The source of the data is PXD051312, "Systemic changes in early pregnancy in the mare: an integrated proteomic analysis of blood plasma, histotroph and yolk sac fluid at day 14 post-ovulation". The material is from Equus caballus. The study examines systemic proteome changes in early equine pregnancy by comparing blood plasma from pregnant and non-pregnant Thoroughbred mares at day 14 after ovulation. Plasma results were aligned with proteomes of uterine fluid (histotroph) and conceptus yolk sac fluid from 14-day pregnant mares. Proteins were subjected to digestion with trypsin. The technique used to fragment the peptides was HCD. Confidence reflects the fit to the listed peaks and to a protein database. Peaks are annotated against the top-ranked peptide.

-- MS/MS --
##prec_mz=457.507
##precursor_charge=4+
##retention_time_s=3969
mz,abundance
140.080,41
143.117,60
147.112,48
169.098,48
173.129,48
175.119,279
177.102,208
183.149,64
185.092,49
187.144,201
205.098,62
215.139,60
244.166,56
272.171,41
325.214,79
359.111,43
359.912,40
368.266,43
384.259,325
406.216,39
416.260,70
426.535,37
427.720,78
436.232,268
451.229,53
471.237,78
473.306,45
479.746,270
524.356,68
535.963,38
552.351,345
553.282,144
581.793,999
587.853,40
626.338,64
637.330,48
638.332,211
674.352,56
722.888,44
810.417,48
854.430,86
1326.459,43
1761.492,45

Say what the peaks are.
int(PA) 169.098 | y1 175.119 | int(GF-CO) 177.102 | int(SP) 185.092 | int(GF) 205.098 | y2 272.171 | b4 384.259 | y7-NH3²⁺ 427.720 | y7²⁺ 436.232 | y8-NH3²⁺ 471.237 | y8²⁺ 479.746 | a6 524.356 | b6 552.351 | y9²⁺ 553.282 | y10²⁺ 581.793 | y5-NH3 626.338 | y11²⁺ 638.332 | y7-NH3 854.430

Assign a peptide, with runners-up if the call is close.
  KVGVPALGFSPMNRTPR (99%)

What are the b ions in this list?
b4 and b6.

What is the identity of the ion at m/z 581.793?
mz=581.793; ion=y10²⁺; description=the last 10 residues (GFSPMNRTPR), charge 2+

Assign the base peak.
Peak at m/z 581.793, assigned y10²⁺: the last 10 residues (GFSPMNRTPR), charge 2+.